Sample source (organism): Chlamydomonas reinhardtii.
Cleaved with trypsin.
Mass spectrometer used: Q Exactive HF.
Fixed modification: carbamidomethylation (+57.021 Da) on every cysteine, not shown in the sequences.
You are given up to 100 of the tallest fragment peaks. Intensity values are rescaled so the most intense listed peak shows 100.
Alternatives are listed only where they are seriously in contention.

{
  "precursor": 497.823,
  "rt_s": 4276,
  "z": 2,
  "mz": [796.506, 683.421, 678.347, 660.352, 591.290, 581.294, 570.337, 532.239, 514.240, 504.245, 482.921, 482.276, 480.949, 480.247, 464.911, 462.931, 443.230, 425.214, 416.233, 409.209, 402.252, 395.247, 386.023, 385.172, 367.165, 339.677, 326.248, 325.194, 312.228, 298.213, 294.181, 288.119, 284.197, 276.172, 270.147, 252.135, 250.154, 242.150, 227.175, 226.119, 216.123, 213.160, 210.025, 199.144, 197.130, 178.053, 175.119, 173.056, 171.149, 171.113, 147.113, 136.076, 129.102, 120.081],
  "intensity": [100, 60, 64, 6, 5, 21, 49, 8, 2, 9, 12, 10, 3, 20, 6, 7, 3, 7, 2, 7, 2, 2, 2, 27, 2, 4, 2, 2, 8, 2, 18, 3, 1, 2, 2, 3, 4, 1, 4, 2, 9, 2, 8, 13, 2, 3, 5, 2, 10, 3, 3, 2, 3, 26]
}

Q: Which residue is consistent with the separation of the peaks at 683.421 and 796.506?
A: The residue matching the gap of 113.085 is leucine or isoleucine (L/I), residue mass 113.084.

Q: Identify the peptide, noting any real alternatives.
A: VVLLAPGAVR
Confidence: 99%

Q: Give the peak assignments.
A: 796.506 (y8+), 683.421 (y7+), 570.337 (y6+), 199.144 (b2+), 171.149 (a2+), 482.276 (y5-NH3+), 312.228 (b3+), 175.119 (y1+), 227.175 (int. LL), 250.154 (y5++), 171.113 (int. AV), 226.119 (int. APG), 298.213 (int. LLA), 213.160 (int. VL)

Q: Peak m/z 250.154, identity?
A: mz=250.154; ion=y5++; description=the last 5 residues (PGAVR), charge 2+

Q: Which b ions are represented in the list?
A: b2 and b3.

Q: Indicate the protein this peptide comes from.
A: Oxidoreductase (CHLRE_12g559350v5, A0A2K3D5K8), residues 179 to 188.